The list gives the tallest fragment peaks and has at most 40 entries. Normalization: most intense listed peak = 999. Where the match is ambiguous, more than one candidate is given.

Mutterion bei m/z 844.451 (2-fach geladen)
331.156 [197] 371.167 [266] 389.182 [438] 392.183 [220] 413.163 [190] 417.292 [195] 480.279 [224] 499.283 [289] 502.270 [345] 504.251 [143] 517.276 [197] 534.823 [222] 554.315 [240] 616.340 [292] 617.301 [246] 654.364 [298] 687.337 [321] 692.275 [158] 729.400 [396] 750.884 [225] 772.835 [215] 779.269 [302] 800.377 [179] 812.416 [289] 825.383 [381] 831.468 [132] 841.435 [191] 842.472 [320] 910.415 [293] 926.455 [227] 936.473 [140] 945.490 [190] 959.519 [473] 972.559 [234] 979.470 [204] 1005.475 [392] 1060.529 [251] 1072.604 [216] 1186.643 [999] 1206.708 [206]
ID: (+26.02)-FGSALNIETLVAAAER 0.40
Fragment annotation:
331.156 [197] [unassigned] 371.167 [266] [b4-H2O] 389.182 [438] [b4] 392.183 [220] [unassigned] 413.163 [190] [unassigned] 417.292 [195] [unassigned] 480.279 [224] [unassigned] 499.283 [289] [unassigned] 502.270 [345] [b5] 504.251 [143] [unassigned] 517.276 [197] [y5] 534.823 [222] [unassigned] 554.315 [240] [unassigned] 616.340 [292] [y6] 617.301 [246] [unassigned] 654.364 [298] [unassigned] 687.337 [321] [unassigned] 692.275 [158] [unassigned] 729.400 [396] [b7] 750.884 [225] [unassigned] 772.835 [215] [unassigned] 779.269 [302] [unassigned] 800.377 [179] [unassigned] 812.416 [289] [unassigned] 825.383 [381] [unassigned] 831.468 [132] [unassigned] 841.435 [191] [unassigned] 842.472 [320] [unassigned] 910.415 [293] [unassigned] 926.455 [227] [unassigned] 936.473 [140] [unassigned] 945.490 [190] [unassigned] 959.519 [473] [y9] 972.559 [234] [unassigned] 979.470 [204] [unassigned] 1005.475 [392] [unassigned] 1060.529 [251] [unassigned] 1072.604 [216] [y10] 1186.643 [999] [y11] 1206.708 [206] [unassigned]

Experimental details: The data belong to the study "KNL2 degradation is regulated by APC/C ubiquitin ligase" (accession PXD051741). Organism of origin: Arabidopsis thaliana. Sample conditions: extract: IgG bead affinity purification, in-gel tryptic digest. Peptides were produced with trypsin as the protease. Mass spectrometer used: maXis.